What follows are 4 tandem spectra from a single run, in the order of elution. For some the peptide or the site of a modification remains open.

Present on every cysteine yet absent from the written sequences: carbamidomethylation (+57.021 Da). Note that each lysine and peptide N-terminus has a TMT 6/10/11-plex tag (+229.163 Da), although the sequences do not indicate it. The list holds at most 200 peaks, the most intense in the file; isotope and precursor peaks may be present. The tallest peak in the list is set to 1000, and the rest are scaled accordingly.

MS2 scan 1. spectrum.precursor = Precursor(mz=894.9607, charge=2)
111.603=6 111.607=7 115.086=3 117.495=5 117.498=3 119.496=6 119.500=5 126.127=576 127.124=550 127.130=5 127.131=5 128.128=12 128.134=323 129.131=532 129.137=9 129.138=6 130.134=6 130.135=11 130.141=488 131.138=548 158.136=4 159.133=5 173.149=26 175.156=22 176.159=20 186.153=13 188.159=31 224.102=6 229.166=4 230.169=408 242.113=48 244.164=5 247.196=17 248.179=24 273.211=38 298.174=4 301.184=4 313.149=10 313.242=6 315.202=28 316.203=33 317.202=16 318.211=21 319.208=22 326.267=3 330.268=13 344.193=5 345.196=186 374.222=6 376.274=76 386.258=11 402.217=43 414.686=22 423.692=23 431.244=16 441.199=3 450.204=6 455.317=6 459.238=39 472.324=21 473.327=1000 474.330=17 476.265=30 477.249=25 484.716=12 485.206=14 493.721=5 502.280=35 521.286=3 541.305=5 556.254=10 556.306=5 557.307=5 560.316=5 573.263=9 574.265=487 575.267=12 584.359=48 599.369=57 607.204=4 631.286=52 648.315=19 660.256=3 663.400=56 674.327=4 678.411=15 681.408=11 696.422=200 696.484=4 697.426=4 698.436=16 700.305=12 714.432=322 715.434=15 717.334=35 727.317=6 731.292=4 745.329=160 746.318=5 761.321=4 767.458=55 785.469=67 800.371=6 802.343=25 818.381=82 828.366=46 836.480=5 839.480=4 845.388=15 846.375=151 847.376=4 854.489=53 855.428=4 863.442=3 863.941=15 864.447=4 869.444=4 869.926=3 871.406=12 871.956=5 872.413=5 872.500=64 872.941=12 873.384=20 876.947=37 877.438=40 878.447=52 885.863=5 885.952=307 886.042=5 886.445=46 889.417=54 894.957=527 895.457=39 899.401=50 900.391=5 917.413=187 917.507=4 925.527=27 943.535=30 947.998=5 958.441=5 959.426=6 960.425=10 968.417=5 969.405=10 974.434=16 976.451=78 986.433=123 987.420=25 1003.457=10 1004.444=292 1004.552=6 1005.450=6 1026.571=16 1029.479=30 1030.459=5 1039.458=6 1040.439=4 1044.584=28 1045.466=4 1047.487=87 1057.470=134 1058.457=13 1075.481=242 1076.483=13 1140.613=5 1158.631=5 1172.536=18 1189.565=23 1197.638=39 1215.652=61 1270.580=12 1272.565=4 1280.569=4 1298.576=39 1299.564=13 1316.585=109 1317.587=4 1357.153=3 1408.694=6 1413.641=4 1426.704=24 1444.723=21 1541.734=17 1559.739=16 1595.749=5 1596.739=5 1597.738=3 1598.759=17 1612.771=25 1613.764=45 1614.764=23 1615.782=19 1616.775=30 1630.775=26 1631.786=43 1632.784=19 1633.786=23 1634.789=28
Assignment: DGGDGNTASAP(ox)QPK
Confidence: favoured, 70%
Observed mass: 1787.907 Da
Fragment annotation:
- 126.127: tag reporter
- 127.124: tag reporter
- 127.130: tag reporter
- 127.131: tag reporter
- 128.128: tag reporter
- 128.134: tag reporter
- 129.131: tag reporter
- 129.137: tag reporter
- 129.138: tag reporter
- 130.134: tag reporter
- 130.135: tag reporter
- 130.141: tag reporter
- 131.138: tag reporter
- 230.169: intact tag
- 242.113: int(P(ox)Q)
- 313.149: int(AP(ox)Q)
- 317.202: a1
- 345.196: b1
- 374.222: a2
- 376.274: y1
- 402.217: b2
- 431.244: a3
- 455.317: y2-H2O
- 459.238: b3
- 473.327: y2
- 474.330: y2 isotope
- 556.254: b4-H2O
- 574.265: b4
- 575.267: b4 isotope
- 584.359: y3-NH3
- 631.286: b5
- 696.422: y4-H2O
- 697.426: y4-H2O isotope
- 714.432: y4
- 715.434: y4 isotope
- 717.334: a6
- 727.317: b6-H2O
- 745.329: b6
- 785.469: y5
- 818.381: a7
- 828.366: b7-H2O
- 846.375: b7
- 847.376: b7 isotope
- 854.489: y6-H2O
- 872.500: y6
- 885.952: parent-H2O^2+
- 886.445: parent-H2O^2+ isotope
- 889.417: a8
- 894.957: parent^2+
- 895.457: parent^2+ isotope
- 899.401: b8-H2O
- 900.391: b8-NH3
- 917.413: b8
- 925.527: y7-H2O
- 943.535: y7
- 976.451: a9
- 986.433: b9-H2O
- 987.420: b9-NH3
- 1004.444: b9
- 1005.450: b9 isotope
- 1026.571: y8-H2O
- 1044.584: y8
- 1047.487: a10
- 1057.470: b10-H2O
- 1058.457: b10-NH3
- 1075.481: b10
- 1076.483: b10 isotope
- 1140.613: y9-H2O
- 1158.631: y9
- 1197.638: y10-H2O
- 1215.652: y10
- 1298.576: b12-H2O
- 1316.585: b12
- 1317.587: b12 isotope
- 1413.641: b13
- 1426.704: y13-H2O
- 1444.723: y13

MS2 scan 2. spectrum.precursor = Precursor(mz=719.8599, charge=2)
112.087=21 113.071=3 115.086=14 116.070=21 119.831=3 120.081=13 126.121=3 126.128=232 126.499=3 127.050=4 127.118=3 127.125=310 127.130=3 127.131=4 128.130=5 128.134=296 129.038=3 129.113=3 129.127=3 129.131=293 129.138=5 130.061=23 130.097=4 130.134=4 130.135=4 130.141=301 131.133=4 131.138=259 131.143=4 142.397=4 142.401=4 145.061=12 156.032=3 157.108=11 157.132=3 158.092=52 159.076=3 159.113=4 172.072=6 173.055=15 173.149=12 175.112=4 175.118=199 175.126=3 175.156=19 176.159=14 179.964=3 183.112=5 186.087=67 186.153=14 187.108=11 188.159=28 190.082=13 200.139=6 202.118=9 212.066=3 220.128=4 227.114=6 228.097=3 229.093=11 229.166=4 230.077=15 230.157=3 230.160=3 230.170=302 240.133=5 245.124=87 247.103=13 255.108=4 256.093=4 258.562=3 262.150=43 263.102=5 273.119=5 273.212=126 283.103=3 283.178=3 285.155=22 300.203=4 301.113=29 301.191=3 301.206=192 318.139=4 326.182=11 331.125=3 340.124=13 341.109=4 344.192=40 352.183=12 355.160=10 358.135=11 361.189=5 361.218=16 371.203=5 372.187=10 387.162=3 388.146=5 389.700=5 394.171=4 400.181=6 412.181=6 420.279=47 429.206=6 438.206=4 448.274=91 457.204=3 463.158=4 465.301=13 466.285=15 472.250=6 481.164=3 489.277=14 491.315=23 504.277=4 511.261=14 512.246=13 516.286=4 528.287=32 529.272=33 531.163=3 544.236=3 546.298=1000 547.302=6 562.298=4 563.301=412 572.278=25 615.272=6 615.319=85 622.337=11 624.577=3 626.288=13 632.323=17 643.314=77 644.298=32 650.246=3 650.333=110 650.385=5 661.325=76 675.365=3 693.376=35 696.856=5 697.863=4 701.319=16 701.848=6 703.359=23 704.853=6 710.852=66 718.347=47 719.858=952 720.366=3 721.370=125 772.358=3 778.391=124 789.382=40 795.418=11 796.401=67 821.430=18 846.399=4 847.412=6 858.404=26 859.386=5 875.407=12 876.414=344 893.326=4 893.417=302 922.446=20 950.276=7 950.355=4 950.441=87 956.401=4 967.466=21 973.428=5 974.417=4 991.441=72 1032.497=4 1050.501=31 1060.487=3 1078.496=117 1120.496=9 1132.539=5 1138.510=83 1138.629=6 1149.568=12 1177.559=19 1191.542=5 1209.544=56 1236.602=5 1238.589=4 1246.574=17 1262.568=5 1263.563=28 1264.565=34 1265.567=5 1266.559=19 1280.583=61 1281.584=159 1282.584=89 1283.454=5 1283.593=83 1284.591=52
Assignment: AFDSAGN(deam)GQVSR
Confidence: secure, 99%
Theoretical neutral mass: 1437.7051 Da; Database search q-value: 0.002; Source protein: EF-hand domain-containing protein (CHLRE_10g466650v5, A8I1S7); Organism: Chlamydomonas reinhardtii; Observed mass: 1437.705 Da
Fragment annotation:
- 112.087: imm(R-NH3)
- 120.081: imm(F)
- 126.121: tag reporter
- 126.128: tag reporter
- 127.125: tag reporter
- 127.130: tag reporter
- 127.131: tag reporter
- 128.130: tag reporter
- 128.134: tag reporter
- 129.113: imm(R)
- 129.127: tag reporter
- 129.131: tag reporter
- 129.138: tag reporter
- 130.134: tag reporter
- 130.135: tag reporter
- 130.141: tag reporter
- 131.133: tag reporter
- 131.138: tag reporter
- 131.143: tag reporter
- 145.061: int(GN(deam)-CO)
- 157.108: y1-H2O
- 158.092: y1-NH3
- 159.076: int(SA)
- 159.113: int(VS-CO)
- 173.055: int(GN(deam))
- 175.118: y1
- 186.087: int(GQ)
- 187.108: int(VS)
- 230.077: int(GN(deam)G)
- 230.170: intact tag
- 245.124: y2-NH3
- 262.150: y2
- 263.102: int(FD)
- 273.212: a1
- 285.155: int(GQV)
- 301.113: int(N(deam)GQ)
- 301.206: b1
- 331.125: int(DSAG)
- 344.192: y3-NH3
- 358.135: int(GN(deam)GQ)
- 361.218: y3
- 372.187: int(GQVS)
- 400.181: int(N(deam)GQV)
- 420.279: a2
- 448.274: b2
- 472.250: y4-NH3
- 489.277: y4
- 528.287: y5-H2O
- 529.272: y5-NH3
- 546.298: y5
- 547.302: y5 isotope
- 563.301: b3
- 622.337: a4
- 632.323: b4-H2O
- 643.314: y6-H2O
- 644.298: y6-NH3
- 650.333: b4
- 661.325: y6
- 701.319: y7-NH3
- 703.359: b5-H2O
- 710.852: parent-H2O^2+
- 719.858: parent^2+
- 720.366: parent^2+ isotope
- 772.358: y8-NH3
- 778.391: b6
- 789.382: y8
- 858.404: y9-H2O
- 859.386: y9-NH3
- 875.407: b7-H2O
- 876.414: y9
- 893.417: b7
- 922.446: a8
- 950.441: b8
- 973.428: y10-H2O
- 974.417: y10-NH3
- 991.441: y10
- 1050.501: a9
- 1060.487: b9-H2O
- 1078.496: b9
- 1120.496: y11-H2O
- 1138.510: y11
- 1149.568: a10
- 1177.559: b10

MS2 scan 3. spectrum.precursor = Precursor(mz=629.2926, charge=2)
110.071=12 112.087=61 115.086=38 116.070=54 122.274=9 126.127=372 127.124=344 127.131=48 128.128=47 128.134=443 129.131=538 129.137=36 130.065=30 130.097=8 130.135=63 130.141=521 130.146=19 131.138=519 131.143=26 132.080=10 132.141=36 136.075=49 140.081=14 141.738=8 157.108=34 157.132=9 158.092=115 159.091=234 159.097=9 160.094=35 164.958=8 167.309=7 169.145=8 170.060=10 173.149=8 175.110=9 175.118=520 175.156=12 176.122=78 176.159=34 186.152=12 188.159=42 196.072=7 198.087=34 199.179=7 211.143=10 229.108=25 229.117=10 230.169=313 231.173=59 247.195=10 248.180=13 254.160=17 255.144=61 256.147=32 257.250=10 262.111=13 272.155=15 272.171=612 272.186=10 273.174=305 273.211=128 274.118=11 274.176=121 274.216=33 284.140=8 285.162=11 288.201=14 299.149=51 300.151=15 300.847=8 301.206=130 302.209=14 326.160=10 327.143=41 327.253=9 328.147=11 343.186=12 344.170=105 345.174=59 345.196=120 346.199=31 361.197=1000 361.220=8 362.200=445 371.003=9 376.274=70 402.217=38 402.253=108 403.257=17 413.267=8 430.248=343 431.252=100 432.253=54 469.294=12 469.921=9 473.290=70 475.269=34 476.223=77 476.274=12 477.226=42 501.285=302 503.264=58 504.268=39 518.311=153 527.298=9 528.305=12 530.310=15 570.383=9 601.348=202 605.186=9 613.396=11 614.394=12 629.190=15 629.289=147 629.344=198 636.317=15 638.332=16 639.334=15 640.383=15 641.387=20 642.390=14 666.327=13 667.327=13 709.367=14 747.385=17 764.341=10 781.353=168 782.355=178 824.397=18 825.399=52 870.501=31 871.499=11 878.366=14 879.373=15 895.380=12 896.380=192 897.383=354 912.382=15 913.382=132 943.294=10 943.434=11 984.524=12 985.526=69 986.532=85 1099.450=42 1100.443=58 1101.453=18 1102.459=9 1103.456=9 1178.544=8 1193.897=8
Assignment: DGTYDDWR via the M+1 peak
Confidence: secure, 99%
Theoretical neutral mass: 1255.5672 Da; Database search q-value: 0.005; Source protein: DUF924 domain-containing protein (CHLRE_07g329650v5, A0A2K3DJU8); Organism: Chlamydomonas reinhardtii; Observed mass: 1256.571 Da (M+1 peak)
Fragment annotation:
- 112.087: imm(R-NH3)
- 126.127: tag reporter
- 127.124: tag reporter
- 127.131: tag reporter
- 128.128: tag reporter
- 128.134: tag reporter
- 129.131: tag reporter
- 129.137: tag reporter
- 130.135: tag reporter
- 130.141: tag reporter
- 130.146: tag reporter
- 131.138: tag reporter
- 131.143: tag reporter
- 132.141: tag reporter isotope
- 136.075: imm(Y)
- 157.108: y1-H2O
- 158.092: y1-NH3
- 159.091: imm(W)
- 159.097: y1-NH3 isotope
- 160.094: imm(W) isotope
- 175.118: y1
- 176.122: y1 isotope
- 230.169: intact tag
- 231.173: intact tag isotope
- 343.186: y2-H2O
- 344.170: y2-NH3
- 345.196: b1
- 346.199: b1 isotope
- 361.197: y2
- 362.200: y2 isotope
- 402.217: b2
- 475.269: a3
- 476.223: y3
- 476.274: a3 isotope
- 477.226: y3 isotope
- 503.264: b3
- 504.268: b3 isotope
- 638.332: a4
- 639.334: a4 isotope
- 666.327: b4
- 667.327: b4 isotope
- 781.353: b5
- 782.355: b5 isotope
- 878.366: b6-H2O
- 879.373: b6-H2O isotope
- 896.380: b6
- 897.383: b6 isotope
- 912.382: y7
- 913.382: y7 isotope

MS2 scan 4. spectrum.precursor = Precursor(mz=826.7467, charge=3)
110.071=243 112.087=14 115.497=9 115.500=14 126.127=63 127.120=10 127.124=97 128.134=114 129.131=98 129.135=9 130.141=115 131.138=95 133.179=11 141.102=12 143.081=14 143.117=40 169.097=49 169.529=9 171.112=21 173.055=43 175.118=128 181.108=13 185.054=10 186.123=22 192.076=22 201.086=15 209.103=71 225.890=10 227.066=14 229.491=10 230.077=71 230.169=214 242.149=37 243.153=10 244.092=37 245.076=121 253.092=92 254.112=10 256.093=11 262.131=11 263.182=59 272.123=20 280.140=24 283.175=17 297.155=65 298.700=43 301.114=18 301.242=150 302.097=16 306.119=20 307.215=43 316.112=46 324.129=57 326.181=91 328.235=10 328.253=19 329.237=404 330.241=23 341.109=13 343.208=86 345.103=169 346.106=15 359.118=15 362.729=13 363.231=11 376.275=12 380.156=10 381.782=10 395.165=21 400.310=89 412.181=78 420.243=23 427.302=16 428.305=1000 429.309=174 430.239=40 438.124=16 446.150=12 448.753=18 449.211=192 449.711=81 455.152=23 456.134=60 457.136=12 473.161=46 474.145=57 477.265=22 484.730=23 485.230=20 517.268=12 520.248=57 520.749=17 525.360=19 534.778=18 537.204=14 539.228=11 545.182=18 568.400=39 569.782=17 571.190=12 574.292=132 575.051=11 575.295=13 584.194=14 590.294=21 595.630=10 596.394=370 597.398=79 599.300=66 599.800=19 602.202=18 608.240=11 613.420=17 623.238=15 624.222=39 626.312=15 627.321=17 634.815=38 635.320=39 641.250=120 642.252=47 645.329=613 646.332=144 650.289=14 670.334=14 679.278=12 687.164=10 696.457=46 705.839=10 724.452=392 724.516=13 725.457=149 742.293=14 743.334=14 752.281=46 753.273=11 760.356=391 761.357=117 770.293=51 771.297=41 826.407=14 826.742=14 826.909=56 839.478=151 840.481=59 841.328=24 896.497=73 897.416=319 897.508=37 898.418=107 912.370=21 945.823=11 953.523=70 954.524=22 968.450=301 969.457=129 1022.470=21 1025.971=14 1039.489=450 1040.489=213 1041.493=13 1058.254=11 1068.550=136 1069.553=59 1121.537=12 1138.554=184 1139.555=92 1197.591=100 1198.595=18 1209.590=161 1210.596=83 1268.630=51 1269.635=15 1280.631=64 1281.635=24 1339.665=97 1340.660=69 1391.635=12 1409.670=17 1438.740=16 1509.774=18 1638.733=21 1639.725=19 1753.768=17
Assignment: VVPAQDGGDEAAVAAHDAGSSPAR via the M+1 peak
Confidence: secure, 99%
Theoretical neutral mass: 2476.2145 Da; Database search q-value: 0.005; Source protein: PF6 protein (CHLRE_10g434400v5, Q9ATK5); Organism: Chlamydomonas reinhardtii; Observed mass: 2477.218 Da (M+1 peak)
Fragment annotation:
- 110.071: imm(H)
- 112.087: imm(R-NH3)
- 126.127: tag reporter
- 127.120: tag reporter
- 127.124: tag reporter
- 128.134: tag reporter
- 129.131: tag reporter
- 129.135: tag reporter
- 130.141: tag reporter
- 131.138: tag reporter
- 141.102: int(PA-CO)
- 143.081: int(AA)
- 143.117: int(AV-CO)
- 169.097: int(PA)
- 171.112: int(AV)
- 173.055: int(DG)
- 175.118: y1
- 181.108: int(AH-CO)
- 201.086: int(EA)
- 209.103: int(AH)
- 227.066: int(DE-H2O)
- 230.077: int(DGG)
- 230.169: intact tag
- 242.149: int(AAV)
- 243.153: int(AAV) isotope
- 244.092: int(QD)
- 245.076: int(DE)
- 253.092: int(HD)
- 254.112: int(EAA-H2O)
- 272.123: int(EAA)
- 280.140: int(AAH)
- 297.155: int(PAQ)
- 301.114: int(QDG)
- 301.242: a1
- 302.097: int(GDE)
- 316.112: int(DEA)
- 324.129: int(AHD)
- 326.181: y3-NH3
- 329.237: b1
- 330.241: b1 isotope
- 343.208: y3
- 345.103: int(DGGD)
- 346.106: int(DGGD) isotope
- 359.118: int(GGDE)
- 395.165: int(AAHD)
- 400.310: a2
- 412.181: int(PAQD)
- 428.305: b2
- 429.309: b2 isotope
- 430.239: y4
- 449.211: y9^2+
- 449.711: y9^2+ isotope
- 484.730: y10^2+
- 485.230: y10^2+ isotope
- 517.268: y5
- 520.248: y11^2+
- 520.749: y11^2+ isotope
- 525.360: b3
- 568.400: a4
- 569.782: y12^2+
- 574.292: y6
- 575.295: y6 isotope
- 596.394: b4
- 597.398: b4 isotope
- 627.321: y7-H2O
- 645.329: y7
- 646.332: y7 isotope
- 696.457: a5
- 724.452: b5
- 725.457: b5 isotope
- 743.334: y8-NH3
- 760.356: y8
- 761.357: y8 isotope
- 826.407: parent^3+
- 826.742: parent^3+ isotope
- 839.478: b6
- 840.481: b6 isotope
- 896.497: b7
- 897.416: y9
- 897.508: b7 isotope
- 898.418: y9 isotope
- 953.523: b8
- 954.524: b8 isotope
- 968.450: y10
- 969.457: y10 isotope
- 1022.470: y11-NH3
- 1039.489: y11
- 1040.489: y11 isotope
- 1041.493: y11 2nd isotope
- 1068.550: b9
- 1069.553: b9 isotope
- 1121.537: y12-NH3
- 1138.554: y12
- 1139.555: y12 isotope
- 1197.591: b10
- 1198.595: b10 isotope
- 1209.590: y13
- 1210.596: y13 isotope
- 1268.630: b11
- 1269.635: b11 isotope
- 1280.631: y14
- 1281.635: y14 isotope
- 1339.665: b12
- 1340.660: b12 isotope
- 1409.670: y15
- 1438.740: b13
- 1509.774: b14
- 1638.733: y18
- 1639.725: y18 isotope
- 1753.768: y19

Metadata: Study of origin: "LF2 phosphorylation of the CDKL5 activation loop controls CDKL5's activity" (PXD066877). The sample comes from Chlamydomonas reinhardtii. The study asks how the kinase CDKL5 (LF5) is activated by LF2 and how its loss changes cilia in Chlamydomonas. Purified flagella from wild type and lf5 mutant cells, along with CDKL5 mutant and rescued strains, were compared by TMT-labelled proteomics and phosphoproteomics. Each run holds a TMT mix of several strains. Sample conditions: method: TMT 6-plex, Q Exactive Plus. enzyme=trypsin. The spectra were recorded with HCD fragmentation.